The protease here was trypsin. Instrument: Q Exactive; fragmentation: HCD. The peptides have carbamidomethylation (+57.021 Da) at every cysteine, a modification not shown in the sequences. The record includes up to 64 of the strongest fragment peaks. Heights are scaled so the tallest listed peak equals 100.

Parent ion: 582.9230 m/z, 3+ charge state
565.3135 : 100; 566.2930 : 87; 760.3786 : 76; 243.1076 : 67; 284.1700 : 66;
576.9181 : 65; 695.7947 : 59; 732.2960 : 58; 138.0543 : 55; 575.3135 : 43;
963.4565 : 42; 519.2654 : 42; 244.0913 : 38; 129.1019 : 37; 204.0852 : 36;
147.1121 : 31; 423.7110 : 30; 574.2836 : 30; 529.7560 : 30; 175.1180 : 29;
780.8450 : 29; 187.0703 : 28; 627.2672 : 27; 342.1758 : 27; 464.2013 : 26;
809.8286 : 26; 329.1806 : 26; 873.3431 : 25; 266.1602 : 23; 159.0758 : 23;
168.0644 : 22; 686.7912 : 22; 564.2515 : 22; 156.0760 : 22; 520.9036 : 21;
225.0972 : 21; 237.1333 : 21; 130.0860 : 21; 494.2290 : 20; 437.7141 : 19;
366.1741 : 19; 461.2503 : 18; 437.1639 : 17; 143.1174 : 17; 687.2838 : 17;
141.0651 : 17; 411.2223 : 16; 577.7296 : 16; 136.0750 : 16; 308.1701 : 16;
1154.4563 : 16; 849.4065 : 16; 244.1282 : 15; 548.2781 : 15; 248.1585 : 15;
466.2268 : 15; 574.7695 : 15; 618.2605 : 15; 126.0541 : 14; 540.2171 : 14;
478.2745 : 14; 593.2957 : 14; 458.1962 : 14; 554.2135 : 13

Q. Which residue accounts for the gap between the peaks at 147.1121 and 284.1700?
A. A gap of 137.0579 fits histidine (H), residue mass 137.0589.

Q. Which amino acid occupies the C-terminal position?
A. Lysine, i.e. K.

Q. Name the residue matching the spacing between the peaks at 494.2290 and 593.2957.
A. The match is valine (V): gap 99.0667, residue mass 99.0684.

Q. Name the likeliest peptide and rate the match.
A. GEGIHVSGHGCQEDHK
Confidence in the match: very high

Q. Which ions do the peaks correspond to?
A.
129.1019  y1-H2O
130.0860  y1-NH3
147.1121  y1
159.0758  a2
187.0703  b2
244.0913  b3
244.1282  VSG internal
266.1602  y2-H2O
284.1700  y2
308.1701  GIH internal
437.7141  b9++
466.2268  b10++
494.2290  b5
520.9036  y14+++
576.9181  precursor-H2O+++
577.7296  y10++
593.2957  b6
618.2605  y11-H2O++
627.2672  y11++
686.7912  y12-H2O++
687.2838  y12-NH3++
695.7947  y12++
732.2960  b14++
780.8450  y14++
873.3431  y7
1154.4563  y10